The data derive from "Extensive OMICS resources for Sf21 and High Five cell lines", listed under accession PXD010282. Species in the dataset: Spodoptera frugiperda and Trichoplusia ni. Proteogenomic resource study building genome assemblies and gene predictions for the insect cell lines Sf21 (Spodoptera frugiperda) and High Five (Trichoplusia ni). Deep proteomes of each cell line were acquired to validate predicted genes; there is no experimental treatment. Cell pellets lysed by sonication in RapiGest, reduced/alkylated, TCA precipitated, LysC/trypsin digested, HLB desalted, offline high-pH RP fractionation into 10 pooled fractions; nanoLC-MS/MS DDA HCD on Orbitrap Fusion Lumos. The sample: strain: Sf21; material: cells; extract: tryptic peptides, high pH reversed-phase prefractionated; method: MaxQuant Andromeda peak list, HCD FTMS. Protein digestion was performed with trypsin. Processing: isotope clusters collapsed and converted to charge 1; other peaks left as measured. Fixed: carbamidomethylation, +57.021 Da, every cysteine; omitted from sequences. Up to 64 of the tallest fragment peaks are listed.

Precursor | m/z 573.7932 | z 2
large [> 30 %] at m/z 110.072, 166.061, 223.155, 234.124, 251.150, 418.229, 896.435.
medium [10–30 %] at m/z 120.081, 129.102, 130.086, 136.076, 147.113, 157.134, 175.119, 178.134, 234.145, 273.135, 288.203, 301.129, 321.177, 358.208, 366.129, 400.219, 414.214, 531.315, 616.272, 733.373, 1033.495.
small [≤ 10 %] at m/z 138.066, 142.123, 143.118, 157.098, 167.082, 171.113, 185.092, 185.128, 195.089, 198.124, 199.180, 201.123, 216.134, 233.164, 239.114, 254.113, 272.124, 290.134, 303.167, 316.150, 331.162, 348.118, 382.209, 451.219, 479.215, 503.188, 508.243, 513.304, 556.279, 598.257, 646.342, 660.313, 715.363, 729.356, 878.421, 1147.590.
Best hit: LHYSDLPSSK 99%
Modified residues: none
Explained intensity: 73%
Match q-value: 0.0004
From protein: Uncharacterized protein LOC118274605 (LOC118274605, A0A9R0EP52)
Species: Spodoptera frugiperda
Stretches of unproven order: none
Peak identities: 110.072: Imm-H, 129.102: y1-H2O+, 130.086: y1-NH3+, 136.076: Imm-Y, 147.113: y1+, 157.098: internal-PS-CO, 167.082: internal-PS-H2O, 185.092: internal-PS, 216.134: y2-H2O+, 223.155: a2+, 234.145: y2+, 251.150: b2+, 254.113: internal-PSS-H2O, 272.124: internal-PSS, 273.135: internal-HY-CO, 301.129: internal-HY, 303.167: y3-H2O+, 316.150: internal-SDL, 321.177: y3+, 348.118: internal-YSD-H2O, 366.129: internal-YSD, 400.219: y4-H2O+, 414.214: b3+, 418.229: y4+, 479.215: internal-YSDL, 503.188: internal-HYSD, 508.243: y9-H2O++, 513.304: y5-H2O+, 531.315: y5+, 598.257: b5-H2O+, 616.272: b5+, 646.342: y6+, 715.363: y7-H2O+, 729.356: b6+, 733.373: y7+, 878.421: y8-H2O+, 896.435: y8+, 1033.495: y9+